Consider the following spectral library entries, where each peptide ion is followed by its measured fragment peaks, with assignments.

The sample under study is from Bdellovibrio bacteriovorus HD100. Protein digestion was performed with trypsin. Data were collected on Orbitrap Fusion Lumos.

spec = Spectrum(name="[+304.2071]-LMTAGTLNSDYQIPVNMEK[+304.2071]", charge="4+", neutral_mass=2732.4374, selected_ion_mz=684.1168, msms=[(120.080,5),(169.133,5),(221.083,9),(223.064,3),(225.042,18),(226.824,42),(239.094,23),(285.008,7),(292.128,6),(294.212,2),(295.102,4),(299.061,20),(311.171,6),(323.226,3),(341.015,14),(355.068,69),(358.999,5),(359.027,100),(376.250,5),(400.984,5),(415.035,4),(418.299,8,"b(1)"),(418.993,6),(429.087,71),(449.225,8),(451.319,28,"y(1)"),(473.787,5),(475.003,6),(489.053,4),(507.288,6),(519.807,4),(534.372,4),(548.374,6),(549.337,4,"b(2)"),(565.172,3),(569.340,9),(580.361,13,"y(2)"),(588.927,3),(591.888,4),(618.876,4),(632.379,3,"b(3)-H2O"),(636.333,5),(645.834,4),(650.385,9,"b(3)"),(711.401,6,"y(3)"),(721.420,6,"b(4)"),(745.269,6),(750.377,18),(778.443,6,"b(5)"),(825.445,8,"y(4)"),(879.492,8,"b(6)"),(897.441,8),(1021.563,12,"y(6)"),(1025.502,9),(1457.331,3)])
Match confidence: 0.99